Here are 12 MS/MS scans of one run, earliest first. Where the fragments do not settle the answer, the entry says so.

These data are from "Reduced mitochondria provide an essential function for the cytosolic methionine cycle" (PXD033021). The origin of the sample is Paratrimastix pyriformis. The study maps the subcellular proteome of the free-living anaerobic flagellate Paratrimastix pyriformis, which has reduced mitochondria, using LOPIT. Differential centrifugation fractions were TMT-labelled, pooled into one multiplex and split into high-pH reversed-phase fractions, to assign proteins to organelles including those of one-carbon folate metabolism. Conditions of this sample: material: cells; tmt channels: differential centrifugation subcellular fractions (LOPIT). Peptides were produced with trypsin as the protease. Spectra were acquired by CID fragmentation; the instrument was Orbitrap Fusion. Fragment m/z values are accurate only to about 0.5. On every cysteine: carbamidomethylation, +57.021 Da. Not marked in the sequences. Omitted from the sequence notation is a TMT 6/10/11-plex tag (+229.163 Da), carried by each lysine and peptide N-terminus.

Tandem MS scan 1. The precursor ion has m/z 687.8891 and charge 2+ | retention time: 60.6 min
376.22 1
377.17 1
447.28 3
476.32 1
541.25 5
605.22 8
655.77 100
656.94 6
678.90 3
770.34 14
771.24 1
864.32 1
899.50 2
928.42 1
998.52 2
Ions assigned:
376.22: y1 +K
447.28: y2 +A
770.34: y5 +PPE
998.52: y7 +VQ[+0.9840]
377.17: b1 +M[+15.9949]
476.32: b2 +V
605.22: b3 +Q[+0.9840]
928.42: b6 +PPE
678.90: precursor-H2O++
771.24: y5 13C
Sequences that fit: {"M[+15.9949]VQ[+0.9840]PPEAK": 0.99}
Bonds covered: 5 of 7
Source protein: NAD(P) transhydrogenase, mitochondrial (PAPYR_8461, B0F474)
Organism: Paratrimastix pyriformis

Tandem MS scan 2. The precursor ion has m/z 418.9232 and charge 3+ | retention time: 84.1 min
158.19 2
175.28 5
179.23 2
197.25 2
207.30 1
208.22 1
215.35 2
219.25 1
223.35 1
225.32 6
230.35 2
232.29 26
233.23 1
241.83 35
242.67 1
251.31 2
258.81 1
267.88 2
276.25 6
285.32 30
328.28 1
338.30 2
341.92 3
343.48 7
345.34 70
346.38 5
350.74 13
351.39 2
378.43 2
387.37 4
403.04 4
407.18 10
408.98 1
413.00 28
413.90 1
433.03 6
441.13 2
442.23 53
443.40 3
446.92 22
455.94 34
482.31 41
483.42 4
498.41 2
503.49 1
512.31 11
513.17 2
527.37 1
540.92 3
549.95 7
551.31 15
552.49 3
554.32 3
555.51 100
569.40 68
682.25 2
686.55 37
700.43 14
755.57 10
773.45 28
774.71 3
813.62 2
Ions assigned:
175.28: y1 +R
232.29: y2 +G
345.34: y3 +L
482.31: y4 +H
241.83: y4++
569.40: y5 +S
285.32: y5++
700.43: y6 +M
350.74: y6++
407.18: y7++ +L
343.48: b1 +L
555.51: b3 +VL
686.55: b4 +M
773.45: b5 +S
387.37: b5++
455.94: b6++ +H
512.31: b7++ +L
540.92: b8++ +G
276.25: y5-H2O++
755.57: b5-H2O
446.92: b6-H2O++
413.00: precursor-H2O+++
483.42: y4 13C
Sequences that fit: {"LVLMSHLGR": 0.99}
Bonds covered: 8 of 8
Source protein: Phosphoglycerate kinase (PGK, A0SNX2)
Organism: Paratrimastix pyriformis

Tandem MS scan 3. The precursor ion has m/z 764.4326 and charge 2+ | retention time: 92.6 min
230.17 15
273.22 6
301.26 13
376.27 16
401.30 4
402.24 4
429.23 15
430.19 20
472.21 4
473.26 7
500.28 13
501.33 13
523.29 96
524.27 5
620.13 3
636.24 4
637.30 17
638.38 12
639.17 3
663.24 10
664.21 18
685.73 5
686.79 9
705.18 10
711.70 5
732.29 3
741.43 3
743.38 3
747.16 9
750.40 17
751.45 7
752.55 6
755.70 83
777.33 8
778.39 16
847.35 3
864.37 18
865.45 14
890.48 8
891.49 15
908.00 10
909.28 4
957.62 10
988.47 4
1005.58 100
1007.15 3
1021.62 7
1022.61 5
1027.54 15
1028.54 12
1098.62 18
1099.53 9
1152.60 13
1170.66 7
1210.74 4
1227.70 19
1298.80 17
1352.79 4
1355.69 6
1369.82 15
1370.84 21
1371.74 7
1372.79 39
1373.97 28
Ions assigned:
376.27: y1 +K
523.29: y2 +F
637.30: y3 +N
750.40: y4 +L
865.45: y5 +N[+0.9840]
1028.54: y6 +Y
1227.70: y8 +QA
301.26: b1 +A
429.23: b2 +Q
500.28: b3 +A
663.24: b4 +Y
778.39: b5 +N[+0.9840]
891.49: b6 +L
1005.58: b7 +N
1152.60: b8 +F
1210.74: y8-NH3
988.47: b7-NH3
273.22: a1
401.30: a2
472.21: a3
755.70: precursor-H2O++
524.27: y2 13C
751.45: y4 13C
Sequences that fit: {"AQAYN[+0.9840]LNFK": 0.45, "AQAYNLN[+0.9840]FK": 0.30, "AQ[+0.9840]AYNLNFK": 0.20}
Localization is not certain.
Source protein: phosphopyruvate hydratase (PAPYR_1396, A0SNX4)
Organism: Paratrimastix pyriformis

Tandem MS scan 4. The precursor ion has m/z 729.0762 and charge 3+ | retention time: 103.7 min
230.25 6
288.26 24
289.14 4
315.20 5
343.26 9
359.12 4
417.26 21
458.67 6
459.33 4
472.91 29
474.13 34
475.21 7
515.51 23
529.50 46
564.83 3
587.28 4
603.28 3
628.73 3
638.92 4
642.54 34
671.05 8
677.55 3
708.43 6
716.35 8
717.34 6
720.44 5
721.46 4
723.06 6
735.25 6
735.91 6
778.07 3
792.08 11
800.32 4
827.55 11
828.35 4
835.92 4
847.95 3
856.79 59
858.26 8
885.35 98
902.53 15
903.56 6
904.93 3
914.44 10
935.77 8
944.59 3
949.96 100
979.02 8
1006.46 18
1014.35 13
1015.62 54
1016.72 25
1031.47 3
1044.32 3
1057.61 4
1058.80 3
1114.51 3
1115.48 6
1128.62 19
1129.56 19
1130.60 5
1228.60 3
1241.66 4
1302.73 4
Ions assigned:
288.26: y2 +IR
417.26: y3 +Q[+0.9840]
603.28: y5 +AD
716.35: y6 +L
902.53: y8 +GE
1031.47: y9 +E
1128.62: y10 +P
564.83: y10++
1241.66: y11 +L
856.79: y13++ +LK
914.44: y14++ +D
474.13: b2 +ED
587.28: b3 +L
944.59: b4 +K
472.91: b4++
1057.61: b5 +L
529.50: b5++
642.54: b7++ +PE
671.05: b8++ +G
792.08: b10++ +EL
827.55: b11++ +A
885.35: b12++ +D
949.96: b13++ +Q[+0.9840]
1006.46: b14++ +I
475.21: b2 13C
903.56: y8 13C
1058.80: b5 13C
Sequences that fit: {"EDLKLPEGELADQ[+0.9840]IR": 0.98}
Bonds covered: 14 of 14
Source protein: Eukaryotic translation initiation factor 5A (PAPYR_5314, A0ABQ8UHU4)
Organism: Paratrimastix pyriformis

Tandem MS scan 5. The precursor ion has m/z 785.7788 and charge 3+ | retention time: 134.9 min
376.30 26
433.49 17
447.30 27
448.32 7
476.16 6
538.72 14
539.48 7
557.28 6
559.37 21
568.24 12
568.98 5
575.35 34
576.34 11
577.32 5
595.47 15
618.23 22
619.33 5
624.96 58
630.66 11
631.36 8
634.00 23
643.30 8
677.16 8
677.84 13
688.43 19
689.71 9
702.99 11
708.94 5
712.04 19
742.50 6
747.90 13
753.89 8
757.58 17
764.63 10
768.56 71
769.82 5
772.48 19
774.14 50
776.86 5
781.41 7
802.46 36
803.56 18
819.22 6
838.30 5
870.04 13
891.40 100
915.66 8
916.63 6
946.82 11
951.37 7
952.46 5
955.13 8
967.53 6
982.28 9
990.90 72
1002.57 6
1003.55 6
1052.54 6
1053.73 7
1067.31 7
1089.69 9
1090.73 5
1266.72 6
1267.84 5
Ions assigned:
376.30: y1 +K
447.30: y2 +A
575.35: y3 +Q
688.43: y4 +I
802.46: y5 +N
915.66: y6 +I
1002.57: y7 +S
1089.69: y8 +S
702.99: y11++ +TTL
838.30: b6
951.37: b7 +L
1052.54: b8 +T
1266.72: b10 +TL
634.00: b10++
677.84: b11++ +S
891.40: b15++
955.13: b16++ +Q
990.90: b17++ +A
557.28: y3-H2O
568.24: b9-H2O++
624.96: b10-H2O++
712.04: b12-H2O++
768.56: b13-H2O++
448.32: y2 13C
576.34: y3 13C
803.56: y5 13C
916.63: y6 13C
952.46: b7 13C
1090.73: y8 13C
1267.84: b10 13C
Sequences that fit: {"GDYTTALTTLSSINIQAK": 0.99}
Bonds covered: 11 of 17
Source protein: Eukaryotic translation initiation factor 3 subunit L (PAPYR_6321, A0ABQ8UFM6)
Organism: Paratrimastix pyriformis

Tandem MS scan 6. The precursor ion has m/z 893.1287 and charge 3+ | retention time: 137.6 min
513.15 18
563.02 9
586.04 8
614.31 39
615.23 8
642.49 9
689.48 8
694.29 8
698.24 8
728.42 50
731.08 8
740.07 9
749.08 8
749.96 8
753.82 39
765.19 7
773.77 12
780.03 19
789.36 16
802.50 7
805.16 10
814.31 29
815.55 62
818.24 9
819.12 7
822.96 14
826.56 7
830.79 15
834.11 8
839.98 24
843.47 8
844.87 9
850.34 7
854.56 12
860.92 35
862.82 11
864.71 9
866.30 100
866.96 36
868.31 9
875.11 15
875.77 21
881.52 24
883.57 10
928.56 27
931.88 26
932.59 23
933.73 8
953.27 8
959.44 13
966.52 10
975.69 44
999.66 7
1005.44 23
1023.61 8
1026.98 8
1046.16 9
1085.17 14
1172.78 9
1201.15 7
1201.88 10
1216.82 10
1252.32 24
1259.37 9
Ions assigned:
614.31: y6
728.42: y7 +N
815.55: y8 +S
928.56: y9 +L
999.66: y10 +A
1005.44: b7
753.82: b11++
789.36: b12++ +A
839.98: b13++ +T
875.77: b14++ +A
975.69: b16++ +LS
1216.82: b21++
1252.32: b22++ +A
1023.61: b17-H2O++
615.23: y6 13C
Sequences that fit: {"EFPAETTPYQIATALSNPQ[+0.9840]AAAR": 0.80, "something else": 0.20}

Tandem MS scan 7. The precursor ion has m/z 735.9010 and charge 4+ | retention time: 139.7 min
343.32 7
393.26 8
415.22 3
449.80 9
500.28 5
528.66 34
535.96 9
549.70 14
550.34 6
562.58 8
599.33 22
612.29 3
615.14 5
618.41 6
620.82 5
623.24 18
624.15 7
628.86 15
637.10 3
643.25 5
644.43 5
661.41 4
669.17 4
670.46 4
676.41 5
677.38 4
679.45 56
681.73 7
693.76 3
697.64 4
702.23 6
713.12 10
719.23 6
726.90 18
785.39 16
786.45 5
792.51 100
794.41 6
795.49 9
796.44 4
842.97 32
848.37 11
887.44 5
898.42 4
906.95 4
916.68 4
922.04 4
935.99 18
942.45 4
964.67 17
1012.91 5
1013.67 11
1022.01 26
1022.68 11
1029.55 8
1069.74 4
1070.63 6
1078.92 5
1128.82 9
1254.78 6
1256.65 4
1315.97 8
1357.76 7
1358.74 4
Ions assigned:
644.43: y6
549.70: y8++ +PK
623.24: y9++ +F
792.51: y12++ +PQI
528.66: y12+++
842.97: y13++ +T
562.58: y13+++
935.99: y14++ +W
964.67: y15++ +G
1022.01: y16++ +N[+0.9840]
500.28: b3 +AAQ
599.33: b4 +V
785.39: b5 +W
898.42: b6 +L
449.80: b6++
1070.63: b8 +N[+0.9840]G
535.96: b8++
1256.65: b9 +W
628.86: b9++
1357.76: b10 +T
679.45: b10++
848.37: b13++ +PQI
922.04: b14++ +F
786.45: b5 13C
Sequences that fit: {"AAQVWLN[+0.9840]GWTPQIFPKPEAGDR": 0.98}
Bonds covered: 11 of 21
Source protein: Arf GTPase activating protein (PAPYR_2276, A0ABQ8UPZ7)
Organism: Paratrimastix pyriformis

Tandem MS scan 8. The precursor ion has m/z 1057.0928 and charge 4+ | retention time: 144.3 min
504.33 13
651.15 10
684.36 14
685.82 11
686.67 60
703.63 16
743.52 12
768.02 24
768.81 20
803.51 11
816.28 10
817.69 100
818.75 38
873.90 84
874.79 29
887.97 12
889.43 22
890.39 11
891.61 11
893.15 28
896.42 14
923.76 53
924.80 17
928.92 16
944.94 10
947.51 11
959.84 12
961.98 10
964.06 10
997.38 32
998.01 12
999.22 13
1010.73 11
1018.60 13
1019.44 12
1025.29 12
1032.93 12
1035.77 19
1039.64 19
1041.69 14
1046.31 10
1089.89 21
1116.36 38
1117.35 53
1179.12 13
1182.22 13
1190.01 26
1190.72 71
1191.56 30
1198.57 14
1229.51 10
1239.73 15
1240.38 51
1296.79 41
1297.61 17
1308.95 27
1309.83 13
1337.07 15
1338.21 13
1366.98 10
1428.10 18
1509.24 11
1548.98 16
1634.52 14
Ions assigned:
504.33: y2 +QK
703.63: y4 +AQ
816.28: y5 +L
1548.98: y11
1116.36: y15++
1190.01: y16++ +F
686.67: b8++
768.02: b9++ +Y
817.69: b10++ +V
873.90: b11++ +L
923.76: b12++ +V
997.38: b13++ +F
893.15: b17+++
1198.57: b25+++
1239.73: y17++ or b7-NH3
Sequences that fit: {"KLPMTQVDYVLVFPNKDPDYLDELAQQK picked at isotope +1": 0.85, "KLPMTQVDYVLVFPN[+0.9840]KDPDYLDELAQQK": 0.05}
The 1 Da shift has two readings: isotope or deamidation.
Bonds covered: 11 of 27
Source protein: Transmembrane protein 16H (PAPYR_3240, A0ABQ8UP45)
Organism: Paratrimastix pyriformis

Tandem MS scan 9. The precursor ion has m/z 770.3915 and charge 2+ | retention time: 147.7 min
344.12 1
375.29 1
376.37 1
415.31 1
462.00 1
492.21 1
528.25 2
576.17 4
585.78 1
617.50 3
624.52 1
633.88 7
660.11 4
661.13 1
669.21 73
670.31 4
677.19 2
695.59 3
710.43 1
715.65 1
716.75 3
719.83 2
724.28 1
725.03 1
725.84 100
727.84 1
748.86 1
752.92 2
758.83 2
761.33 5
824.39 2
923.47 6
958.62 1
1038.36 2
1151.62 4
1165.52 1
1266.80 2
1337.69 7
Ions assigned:
617.50: y6
824.39: b6
923.47: b7 +V
1151.62: b9 +DL
1266.80: b10 +D
1337.69: b11 +A
761.33: precursor-H2O++
Sequences that fit: {"DGSTSFVDLDALA": 0.90}
Bonds covered: 5 of 12
Source protein: Membrane-associated protein (PAPYR_1043, A0ABQ8UVC9)
Organism: Paratrimastix pyriformis

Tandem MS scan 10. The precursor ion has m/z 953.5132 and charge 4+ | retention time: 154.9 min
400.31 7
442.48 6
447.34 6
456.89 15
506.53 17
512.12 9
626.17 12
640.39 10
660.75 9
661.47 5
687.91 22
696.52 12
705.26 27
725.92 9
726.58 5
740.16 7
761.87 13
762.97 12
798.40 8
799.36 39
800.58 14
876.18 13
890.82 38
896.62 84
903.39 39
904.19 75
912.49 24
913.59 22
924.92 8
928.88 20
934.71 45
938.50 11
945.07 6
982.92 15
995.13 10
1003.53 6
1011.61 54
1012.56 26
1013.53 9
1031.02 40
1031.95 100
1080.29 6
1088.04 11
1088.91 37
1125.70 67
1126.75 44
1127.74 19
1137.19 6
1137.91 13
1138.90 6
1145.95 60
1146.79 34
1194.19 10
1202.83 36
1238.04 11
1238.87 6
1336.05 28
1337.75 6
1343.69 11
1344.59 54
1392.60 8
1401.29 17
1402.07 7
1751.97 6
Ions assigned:
447.34: y2 +AK
640.39: y9++
798.40: y12++ +ANM
903.39: y14++ +PI
982.92: y16++ +AS
1031.02: y17++ +P
687.91: y17+++
1088.04: y18++ +N
725.92: y18+++
1145.95: y19++ +D
1238.04: y21++ +AL
1343.69: y23++ +PD
442.48: b2 +VI
799.36: b6
400.31: b6++
912.49: b7 +I
456.89: b7++
1011.61: b8 +V
506.53: b8++
1125.70: b9 +N
1337.75: b11 +PD
876.18: b15++
924.92: b16++ +P
1003.53: b18++ +AS
1012.56: b8 13C
1126.75: b9 13C
Sequences that fit: {"VIGANDIVNPDALDNPASPIANMPVIHAWEAK": 0.90}
Bonds covered: 14 of 31
Source protein: NAD(P) transhydrogenase, mitochondrial (PAPYR_8461, B0F474)
Organism: Paratrimastix pyriformis

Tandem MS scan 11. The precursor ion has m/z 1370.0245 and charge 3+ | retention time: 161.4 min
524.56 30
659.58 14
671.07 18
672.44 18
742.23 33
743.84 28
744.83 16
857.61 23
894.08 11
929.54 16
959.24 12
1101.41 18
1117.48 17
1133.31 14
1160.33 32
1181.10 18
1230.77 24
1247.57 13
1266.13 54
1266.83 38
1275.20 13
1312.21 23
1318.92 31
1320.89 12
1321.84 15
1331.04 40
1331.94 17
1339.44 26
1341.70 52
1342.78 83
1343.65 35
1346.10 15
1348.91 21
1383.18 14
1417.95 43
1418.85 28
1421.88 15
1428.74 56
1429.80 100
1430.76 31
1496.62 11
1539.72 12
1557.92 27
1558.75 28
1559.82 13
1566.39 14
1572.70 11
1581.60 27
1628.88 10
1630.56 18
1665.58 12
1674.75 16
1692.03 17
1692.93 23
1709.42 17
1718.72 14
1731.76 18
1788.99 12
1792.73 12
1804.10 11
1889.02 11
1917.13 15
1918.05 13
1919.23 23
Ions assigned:
524.56: y4
742.23: y6 +AF
1341.70: y12
1428.74: y13 +S
1557.92: y14 +E
1628.88: y15 +A
894.08: y17++ +GT
1429.80: y28++
857.61: b6
1318.92: b10
1417.95: b11 +V
1804.10: b15
1917.13: b16 +I
1160.33: b20++
1339.44: b24++
1383.18: b25++ +S
1539.72: y14-H2O
1266.13: b23-H2O++
1418.85: b11 13C
1558.75: y14 13C
1918.05: b16 13C
Sequences that fit: {"ATQTLLQFDAVDGTLIETATGTAESPQSTSVAFGYER picked at isotope +3": 0.90}
Bonds covered: 13 of 36
Source protein: Uncharacterized protein (PAPYR_10654, A0ABQ8U5H4)
Organism: Paratrimastix pyriformis

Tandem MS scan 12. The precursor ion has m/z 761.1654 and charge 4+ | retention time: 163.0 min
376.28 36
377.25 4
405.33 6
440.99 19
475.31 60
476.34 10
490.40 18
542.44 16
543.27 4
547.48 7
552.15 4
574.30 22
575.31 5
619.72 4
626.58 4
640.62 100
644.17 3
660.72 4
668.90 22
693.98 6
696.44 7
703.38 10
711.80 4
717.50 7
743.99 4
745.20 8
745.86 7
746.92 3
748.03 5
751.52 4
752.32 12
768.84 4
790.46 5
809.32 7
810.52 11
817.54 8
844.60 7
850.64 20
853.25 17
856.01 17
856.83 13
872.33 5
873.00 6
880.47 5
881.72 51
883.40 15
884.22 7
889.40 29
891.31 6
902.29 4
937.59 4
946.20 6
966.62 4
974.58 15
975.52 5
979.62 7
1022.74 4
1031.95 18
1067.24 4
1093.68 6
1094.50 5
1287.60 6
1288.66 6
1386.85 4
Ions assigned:
376.28: y1 +K
475.31: y2 +V
574.30: y3 +V
703.38: y4 +E
790.46: y5 +S
853.25: y14++
881.72: y15++ +G
1031.95: y17++ +NW
542.44: b4
696.44: b6 +PG
880.47: b8 +IA
440.99: b8++
979.62: b9 +V
490.40: b9++
640.62: b11++ +NW
668.90: b12++ +G
717.50: b13++ +P
810.52: b14++ +W
974.58: y16++ or b18++
377.25: y1 13C
476.34: y2 13C
543.27: b4 13C
575.31: y3 13C
Sequences that fit: {"AAGLPGIAVNWGPWGDVGMATSEVVK picked at isotope +1": 0.99}
Bonds covered: 13 of 25
Source protein: Narbonolide/10-deoxymethynolide synthase PikA1 (PAPYR_8948, A0ABQ8U9J5)
Organism: Paratrimastix pyriformis